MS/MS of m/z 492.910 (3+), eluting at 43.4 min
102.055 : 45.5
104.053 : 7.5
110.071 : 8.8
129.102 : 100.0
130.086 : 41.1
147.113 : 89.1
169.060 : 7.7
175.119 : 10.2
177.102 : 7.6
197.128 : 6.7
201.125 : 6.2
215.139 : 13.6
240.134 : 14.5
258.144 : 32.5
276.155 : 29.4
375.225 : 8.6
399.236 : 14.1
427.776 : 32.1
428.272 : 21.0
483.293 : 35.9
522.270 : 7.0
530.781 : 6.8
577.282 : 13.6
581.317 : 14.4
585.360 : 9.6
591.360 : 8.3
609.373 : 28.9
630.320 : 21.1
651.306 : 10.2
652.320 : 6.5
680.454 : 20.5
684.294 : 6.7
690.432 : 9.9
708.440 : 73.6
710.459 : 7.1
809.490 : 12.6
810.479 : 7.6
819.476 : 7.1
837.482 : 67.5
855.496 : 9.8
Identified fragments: 147.113 [y1], 577.282 [y5], 530.781 [y9²⁺], 581.317 [y10²⁺], 129.102 [y1-H2O], 130.086 [y1-NH3], 201.125 [y2-NH3], 522.270 [y9-NH3²⁺], 169.060 [b2-H2O], 684.294 [b6-H2O], 102.055 [a1]
Best hit: EGETERVVEETAK, probability 90%
Molecular formula: C60H101N17O26
Theoretical neutral mass: 1475.7104 Da
Backbone bonds with an ion: 4 of 12
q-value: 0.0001
Residues whose order the peaks leave open: E1-E3, E5-V8, E9-A12
Likely interfering peptide: EIRPIVEK [z=2] - 276.155 [y2], 375.225 [y3], 399.236 [b3], 585.360 [y5], 609.373 [b5], 708.440 [b6], 837.482 [b7]

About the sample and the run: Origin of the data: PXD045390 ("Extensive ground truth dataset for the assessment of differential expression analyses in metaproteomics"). For digestion, trypsin was used. Recorded with HCD fragmentation (instrument: Orbitrap Exploris 480).